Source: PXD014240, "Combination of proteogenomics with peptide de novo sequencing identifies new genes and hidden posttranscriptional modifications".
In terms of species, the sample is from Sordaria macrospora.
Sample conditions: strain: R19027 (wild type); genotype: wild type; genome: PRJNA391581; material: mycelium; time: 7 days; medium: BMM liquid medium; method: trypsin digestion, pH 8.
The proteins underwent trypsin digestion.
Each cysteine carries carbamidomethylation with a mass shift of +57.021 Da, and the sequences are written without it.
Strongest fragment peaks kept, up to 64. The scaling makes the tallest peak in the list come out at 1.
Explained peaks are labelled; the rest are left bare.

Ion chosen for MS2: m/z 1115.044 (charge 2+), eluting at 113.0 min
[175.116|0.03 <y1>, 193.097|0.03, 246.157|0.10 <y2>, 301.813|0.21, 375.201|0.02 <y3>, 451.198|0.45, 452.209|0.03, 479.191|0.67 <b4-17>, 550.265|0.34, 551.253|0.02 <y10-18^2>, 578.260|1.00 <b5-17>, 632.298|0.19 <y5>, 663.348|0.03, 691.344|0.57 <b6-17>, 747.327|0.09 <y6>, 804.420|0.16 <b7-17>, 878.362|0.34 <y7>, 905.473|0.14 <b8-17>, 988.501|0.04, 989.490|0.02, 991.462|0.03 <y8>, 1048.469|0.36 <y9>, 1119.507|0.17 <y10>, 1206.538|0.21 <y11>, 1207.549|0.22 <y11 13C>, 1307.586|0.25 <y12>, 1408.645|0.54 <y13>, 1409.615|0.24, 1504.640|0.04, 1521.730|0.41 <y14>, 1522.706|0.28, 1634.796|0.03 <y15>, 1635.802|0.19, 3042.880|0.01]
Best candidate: QFGYVILTTSAGIMDQEEAR
Conf.: 0.99
Modifications: none | Formula: C97H153N25O33S | Calculated monoisotopic mass: 2228.0783 Da | Explained intensity: 74% | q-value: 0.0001 | From protein: 40S ribosomal protein S22 (SMACR_02193, A0A8S8ZTY7) | Location: 98-117 | Taxon: Sordaria macrospora | Observed mass: 2228.073 Da